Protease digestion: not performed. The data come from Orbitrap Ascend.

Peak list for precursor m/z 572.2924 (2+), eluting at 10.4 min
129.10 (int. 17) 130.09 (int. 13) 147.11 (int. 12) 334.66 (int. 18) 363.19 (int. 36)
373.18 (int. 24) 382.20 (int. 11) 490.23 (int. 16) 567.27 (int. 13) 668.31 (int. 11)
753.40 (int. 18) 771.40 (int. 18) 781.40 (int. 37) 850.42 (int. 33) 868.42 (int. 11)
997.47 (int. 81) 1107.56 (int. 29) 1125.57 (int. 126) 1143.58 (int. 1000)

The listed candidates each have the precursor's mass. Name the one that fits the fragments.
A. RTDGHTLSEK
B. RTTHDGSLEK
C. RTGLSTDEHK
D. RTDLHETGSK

Which one? A, RTDGHTLSEK. Counting the matched b and y ions gives 10 for A, 5 for B, 2 for C and 4 for D.

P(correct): 0.99
Peak identities:
y1 147.11
y3 363.19
y7 771.40
b3 373.18
b5 567.27
b6 668.31
b6(2+) 334.66
b7 781.40
b8 868.42
b9 997.47
y1-H2O 129.10
y1-NH3 130.09
b7-H2O(2+) 382.20
b8-H2O 850.42
b9-H2O(2+) 490.23
a7 753.40
prec 1143.58